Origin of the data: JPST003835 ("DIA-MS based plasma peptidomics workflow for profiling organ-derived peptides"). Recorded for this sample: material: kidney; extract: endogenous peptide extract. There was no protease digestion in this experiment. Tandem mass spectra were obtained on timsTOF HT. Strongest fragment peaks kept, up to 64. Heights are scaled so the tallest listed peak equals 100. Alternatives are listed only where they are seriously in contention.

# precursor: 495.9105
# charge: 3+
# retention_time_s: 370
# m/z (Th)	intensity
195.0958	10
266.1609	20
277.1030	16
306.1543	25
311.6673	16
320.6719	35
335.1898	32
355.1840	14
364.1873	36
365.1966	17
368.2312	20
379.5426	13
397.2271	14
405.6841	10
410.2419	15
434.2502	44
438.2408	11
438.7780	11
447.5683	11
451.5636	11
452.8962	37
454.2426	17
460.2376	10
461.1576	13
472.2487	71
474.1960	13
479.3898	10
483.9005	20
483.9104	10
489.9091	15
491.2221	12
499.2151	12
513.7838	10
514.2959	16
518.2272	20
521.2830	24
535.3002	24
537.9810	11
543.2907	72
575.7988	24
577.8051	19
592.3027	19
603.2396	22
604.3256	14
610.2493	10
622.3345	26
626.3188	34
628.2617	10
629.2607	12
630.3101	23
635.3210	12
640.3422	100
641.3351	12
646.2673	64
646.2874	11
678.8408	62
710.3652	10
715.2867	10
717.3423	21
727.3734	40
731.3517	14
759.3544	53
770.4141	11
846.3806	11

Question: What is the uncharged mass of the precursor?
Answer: 1484.710 Da, calculated as (m/z − 1.00728) × 3.

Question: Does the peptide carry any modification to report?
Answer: Modified: yes (acetylation on the N-terminus).

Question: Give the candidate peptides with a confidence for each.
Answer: (+42.01)-SSDEKGISPAHKTS, firm

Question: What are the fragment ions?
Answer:
m/z 266.1609: internal HK
m/z 306.1543: internal PAH
m/z 311.6673: y6-H2O++
m/z 320.6719: y6++
m/z 335.1898: y3
m/z 355.1840: y7-H2O++
m/z 364.1873: y7++
m/z 434.2502: internal PAHK
m/z 452.8962: y13+++
m/z 454.2426: y4-H2O
m/z 461.1576: b4
m/z 472.2487: y4
m/z 489.9091: precursor-H2O+++
m/z 535.3002: internal PAHKT
m/z 543.2907: y5
m/z 577.8051: y11++
m/z 622.3345: y6-H2O
m/z 626.3188: y12-H2O++
m/z 628.2617: b6-H2O
m/z 635.3210: y12++
m/z 640.3422: y6
m/z 646.2673: b6
m/z 678.8408: y13++
m/z 727.3734: y7
m/z 731.3517: a7
m/z 759.3544: b7
m/z 846.3806: b8